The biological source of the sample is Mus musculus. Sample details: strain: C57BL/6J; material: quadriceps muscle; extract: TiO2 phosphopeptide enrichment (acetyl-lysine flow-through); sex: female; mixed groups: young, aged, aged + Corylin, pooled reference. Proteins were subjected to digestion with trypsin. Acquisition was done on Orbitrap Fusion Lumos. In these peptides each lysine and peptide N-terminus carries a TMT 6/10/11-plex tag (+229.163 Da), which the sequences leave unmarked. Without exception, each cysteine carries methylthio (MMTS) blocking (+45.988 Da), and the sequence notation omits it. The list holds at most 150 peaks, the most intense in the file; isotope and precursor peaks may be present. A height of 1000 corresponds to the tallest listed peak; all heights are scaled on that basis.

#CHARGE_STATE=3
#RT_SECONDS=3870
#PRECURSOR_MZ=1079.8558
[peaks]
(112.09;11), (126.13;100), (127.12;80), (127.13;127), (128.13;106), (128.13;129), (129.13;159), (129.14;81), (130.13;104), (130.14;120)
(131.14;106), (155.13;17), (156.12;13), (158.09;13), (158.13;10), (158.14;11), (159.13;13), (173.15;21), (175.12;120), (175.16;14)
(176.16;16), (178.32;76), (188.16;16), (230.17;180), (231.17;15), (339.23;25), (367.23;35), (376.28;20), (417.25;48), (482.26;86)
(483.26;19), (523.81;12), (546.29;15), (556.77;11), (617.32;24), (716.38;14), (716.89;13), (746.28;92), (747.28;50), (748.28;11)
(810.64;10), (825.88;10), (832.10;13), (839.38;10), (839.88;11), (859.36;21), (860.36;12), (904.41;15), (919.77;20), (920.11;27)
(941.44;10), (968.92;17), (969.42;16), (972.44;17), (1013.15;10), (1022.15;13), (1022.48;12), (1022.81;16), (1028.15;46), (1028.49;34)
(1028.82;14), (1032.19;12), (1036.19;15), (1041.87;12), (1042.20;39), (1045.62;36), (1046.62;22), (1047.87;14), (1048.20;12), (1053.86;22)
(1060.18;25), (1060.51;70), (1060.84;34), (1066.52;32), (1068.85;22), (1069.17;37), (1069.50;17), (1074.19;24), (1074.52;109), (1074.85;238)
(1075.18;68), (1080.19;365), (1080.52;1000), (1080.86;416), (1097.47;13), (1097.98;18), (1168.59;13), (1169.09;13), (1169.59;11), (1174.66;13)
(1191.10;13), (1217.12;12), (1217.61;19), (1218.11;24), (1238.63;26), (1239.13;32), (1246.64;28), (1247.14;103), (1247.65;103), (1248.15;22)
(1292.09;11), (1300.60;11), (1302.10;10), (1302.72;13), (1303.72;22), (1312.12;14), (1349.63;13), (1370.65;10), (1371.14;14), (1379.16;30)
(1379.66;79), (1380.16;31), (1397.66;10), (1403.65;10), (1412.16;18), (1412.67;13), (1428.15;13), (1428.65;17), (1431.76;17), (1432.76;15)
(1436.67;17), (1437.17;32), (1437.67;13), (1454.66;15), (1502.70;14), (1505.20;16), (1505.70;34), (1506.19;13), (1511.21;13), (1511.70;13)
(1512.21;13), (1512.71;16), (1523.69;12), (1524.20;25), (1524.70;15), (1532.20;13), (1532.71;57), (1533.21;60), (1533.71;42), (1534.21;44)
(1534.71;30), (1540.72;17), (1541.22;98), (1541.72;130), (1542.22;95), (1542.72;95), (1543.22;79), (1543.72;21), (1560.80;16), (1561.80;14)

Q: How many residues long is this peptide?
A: It contains 22 residues.

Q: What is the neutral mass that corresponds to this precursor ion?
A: 3236.546 Da [(m/z − 1.00728) × 3].

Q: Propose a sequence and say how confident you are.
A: HDCDLLREQYEEEQEAKAELQ(+0.98)R
Certainty: confident
Next best: nothing close

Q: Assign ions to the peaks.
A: imm R-NH3 112.09; tag reporter 126.13; tag reporter 127.12; tag reporter 127.13; tag reporter 128.13; tag reporter 128.13; tag reporter 129.13; tag reporter 129.14; tag reporter 130.13; tag reporter 130.14; tag reporter 131.14; y1-NH3 158.09; y1 175.12; intact tag 230.17; intact tag 13C 231.17; a1 339.23; b1 367.23; y3 417.25; b2 482.26; b2 13C 483.26; y4 546.29; y5 617.32; y10(2+) 716.38; y10(2+) 13C 716.89; b4 746.28; b4 13C 747.28; b4 13C2 748.28; b11(2+) 839.38; b11(2+) 13C 839.88; b5 859.36; b5 13C 860.36; b6 972.44; y7 1045.62; y7 13C 1046.62; prec-NH3(3+) 1074.19; y8 1174.66; y18(2+) 1246.64; y9 1302.72; y10 1431.76; y10 13C 1432.76; y11 1560.80; y11 13C 1561.80

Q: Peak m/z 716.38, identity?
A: The ion observed at m/z 716.38 is y10(2+). It represents the last 10 residues (EQEAKAELQR), charge 2+.